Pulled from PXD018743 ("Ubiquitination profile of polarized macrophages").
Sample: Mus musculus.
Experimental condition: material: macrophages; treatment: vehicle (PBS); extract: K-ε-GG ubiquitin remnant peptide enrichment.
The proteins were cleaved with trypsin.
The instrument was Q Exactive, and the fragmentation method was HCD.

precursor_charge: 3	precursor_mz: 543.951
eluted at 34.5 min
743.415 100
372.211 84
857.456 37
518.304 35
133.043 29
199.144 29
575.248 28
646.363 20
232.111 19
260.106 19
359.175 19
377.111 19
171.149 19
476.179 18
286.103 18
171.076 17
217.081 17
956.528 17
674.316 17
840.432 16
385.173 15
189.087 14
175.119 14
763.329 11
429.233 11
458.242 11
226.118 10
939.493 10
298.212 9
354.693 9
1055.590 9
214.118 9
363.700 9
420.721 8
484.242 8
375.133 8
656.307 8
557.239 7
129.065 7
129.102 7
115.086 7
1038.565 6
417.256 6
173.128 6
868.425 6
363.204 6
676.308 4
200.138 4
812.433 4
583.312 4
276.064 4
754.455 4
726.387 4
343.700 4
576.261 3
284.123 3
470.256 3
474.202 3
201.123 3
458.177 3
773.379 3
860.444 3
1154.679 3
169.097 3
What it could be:
1. TDC[+57.0215]VVVVNPQTK[+114.0429]R (99%)
PTMs: carbamidomethylation on C3 and a diglycine remnant of ubiquitin on K12; Elemental formula: C67H116N22O23S; Intensity explained: 82%; Bonds covered: 11 of 12; Source protein: Heterogeneous nuclear ribonucleoprotein A0 (Hnrnpa0, Q9CX86); Residues: 34-46; Organism: Mus musculus; Measured neutral mass: 1628.831 Da; Peptide ends: one end was not made by the enzyme
Annotation:
133.043  C(cam) immonium
171.149  internal VV-CO
175.119  y1
189.087  a2
199.144  internal VV
214.118  internal VN
217.081  b2
226.118  internal PQ
232.111  internal C[+57.0215]V-CO
260.106  internal C[+57.0215]V
276.064  internal DC[+57.0215]
298.212  internal VVV
359.175  internal C[+57.0215]VV
363.204  y5-H2O²⁺
363.700  y5-NH3²⁺
372.211  y5²⁺
375.133  internal DC[+57.0215]V
377.111  b3
417.256  y2
420.721  y6-NH3²⁺
429.233  y6²⁺
458.242  internal C[+57.0215]VVV
470.256  y7-NH3²⁺
474.202  internal DC[+57.0215]VV
476.179  b4
518.304  y3
557.239  b5-H2O
575.248  b5
646.363  y4
656.307  b6-H2O
674.316  b6
726.387  y5-NH3
743.415  y5
773.379  b7
840.432  y6-NH3
857.456  y6
939.493  y7-NH3
956.528  y7
1038.565  y8-NH3
1055.590  y8